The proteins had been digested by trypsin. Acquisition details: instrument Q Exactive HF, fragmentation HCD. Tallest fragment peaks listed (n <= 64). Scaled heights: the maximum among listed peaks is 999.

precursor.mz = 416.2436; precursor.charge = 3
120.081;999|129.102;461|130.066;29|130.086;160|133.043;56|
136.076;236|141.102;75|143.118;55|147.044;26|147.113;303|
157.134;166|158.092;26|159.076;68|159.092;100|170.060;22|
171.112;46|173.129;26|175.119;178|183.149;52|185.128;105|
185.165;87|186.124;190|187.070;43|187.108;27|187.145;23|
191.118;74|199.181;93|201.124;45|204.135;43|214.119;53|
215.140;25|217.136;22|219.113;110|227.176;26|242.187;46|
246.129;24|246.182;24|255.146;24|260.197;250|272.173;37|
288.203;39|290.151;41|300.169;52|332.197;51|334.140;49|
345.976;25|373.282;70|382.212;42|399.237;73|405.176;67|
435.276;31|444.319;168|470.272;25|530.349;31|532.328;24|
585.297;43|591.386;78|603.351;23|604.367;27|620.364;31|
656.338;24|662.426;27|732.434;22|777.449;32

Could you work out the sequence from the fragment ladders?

The precursor, m/z 416.2436 with charge state 3+, has neutral mass 1245.709 Da.

The y series goes from the C-terminus, and its starting value is water plus a proton (19.018):
y1 147.113: +128.095 = K
y2 260.197: +113.084 = L/I
y3 373.282: +113.085 = L/I
y4 444.319: +71.037 = A
y5 591.386: +147.067 = F
y6 662.426: +71.040 = A
y7 777.449: +115.023 = D
Gap from the last y ion to MH+: 469.27 = a gap, left open

The b ions, taken from the N-terminus, build up from a proton (1.007):
b2 186.124: +185.117 = possibly G + K (order not shown)
b3 300.169: +114.045 = N
b4 399.237: +99.068 = V
b5 470.272: +71.035 = A
b6 585.297: +115.025 = D
b7 656.338: +71.041 = A

Sequence with mass gaps: <gap 185.117>NVADAFALLK. Leu and Ile weigh the same, so both are written L.

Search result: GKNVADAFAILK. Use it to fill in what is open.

GK weighs 185.116, for the gap of 185.117.
Its calculated mass is 1245.708 Da, and the precursor gives 1245.709.

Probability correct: 99%
Peaks accounted for: {"F immonium": 120.081, "y1-H2O": 129.102, "y1-NH3": 130.086, "internal VA-CO": 143.118, "y1": 147.113, "internal AI-CO": 157.134, "internal AD-CO": 159.076, "internal VA": 171.112, "internal AI": 185.128, "b2": 186.124, "internal AD": 187.070, "y3 2+": 187.145, "b4-H2O 2+": 191.118, "internal IL-CO": 199.181, "internal NV": 214.119, "internal AF": 219.113, "internal IL": 227.176, "y2-H2O": 242.187, "y2": 260.197, "a3": 272.173, "internal AFA": 290.151, "b3": 300.169, "internal FAI": 332.197, "internal DAF": 334.140, "y3": 373.282, "b4-NH3": 382.212, "b4": 399.237, "internal ADAF": 405.176, "y4": 444.319, "b5": 470.272, "b6": 585.297, "y5": 591.386, "b7": 656.338, "y6": 662.426, "y7": 777.449}